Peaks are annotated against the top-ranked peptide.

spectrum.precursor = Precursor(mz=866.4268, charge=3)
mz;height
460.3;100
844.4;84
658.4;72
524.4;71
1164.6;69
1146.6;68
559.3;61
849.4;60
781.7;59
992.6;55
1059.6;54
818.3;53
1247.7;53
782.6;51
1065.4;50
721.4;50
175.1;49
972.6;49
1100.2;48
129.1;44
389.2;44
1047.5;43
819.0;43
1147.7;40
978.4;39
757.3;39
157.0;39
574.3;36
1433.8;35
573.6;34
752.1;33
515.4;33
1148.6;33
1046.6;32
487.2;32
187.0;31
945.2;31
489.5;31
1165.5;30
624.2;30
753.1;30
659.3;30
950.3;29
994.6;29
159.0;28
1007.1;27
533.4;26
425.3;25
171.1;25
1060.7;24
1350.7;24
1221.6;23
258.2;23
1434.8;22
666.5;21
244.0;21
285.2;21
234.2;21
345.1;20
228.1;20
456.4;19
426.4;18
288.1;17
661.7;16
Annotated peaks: 175.1 -> y1 +R, 389.2 -> y3 +VD, 460.3 -> y4 +A, 559.3 -> y5 +V, 658.4 -> y6 +V, 757.3 -> y7 +V, 844.4 -> y8 +S, 972.6 -> y9 +Q, 1059.6 -> y10 +S, 1146.6 -> y11 +S, 1247.7 -> y12 +T, 624.2 -> y12++, 1433.8 -> y14 +GE, 285.2 -> b2 +RQ, 487.2 -> b4 +MA, 244.0 -> b4++, 574.3 -> b5 +S, 288.1 -> b5++, 721.4 -> b6 +F, 849.4 -> b7 +Q, 425.3 -> b7++, 978.4 -> b8 +E, 1065.4 -> b9 +S, 533.4 -> b9++, 1164.6 -> b10 +V, 1221.6 -> b11 +G, 1350.7 -> b12 +E, 129.1 -> a1, 659.3 -> y6 M+1, 1060.7 -> y10 M+1, 1147.7 -> y11 M+1, 1165.5 -> b10 M+1, 1434.8 -> y14 M+1
Best candidate: RQMASFQESVGETSSQSVVVAVDR
Chance of being right: 99%
Molecular formula: C107H177N33O40S
Calculated mass: 2596.2551 Da
Source protein: Brefeldin A-inhibited guanine nucleotide-exchange protein 2 (Arfgef2, A2A5R2)
Residues: 1058-1081
Neutral mass: 2596.259 Da
Residues whose order the peaks leave open: R1-Q2, M3-A4, V22-D23

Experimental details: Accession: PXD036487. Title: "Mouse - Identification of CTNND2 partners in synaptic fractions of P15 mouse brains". The sample was taken from Mus musculus. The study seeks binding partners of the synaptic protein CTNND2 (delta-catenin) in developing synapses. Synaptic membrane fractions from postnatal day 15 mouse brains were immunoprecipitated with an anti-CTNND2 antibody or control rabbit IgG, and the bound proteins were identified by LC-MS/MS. The sample: strain: Swiss; material: brain synaptic membrane fraction; time: postnatal day 15. The protein sample was treated with trypsin for digestion. Run on Orbitrap Fusion, fragmented with HCD. Fragments were measured at unit resolution, so match them within 0.5 m/z.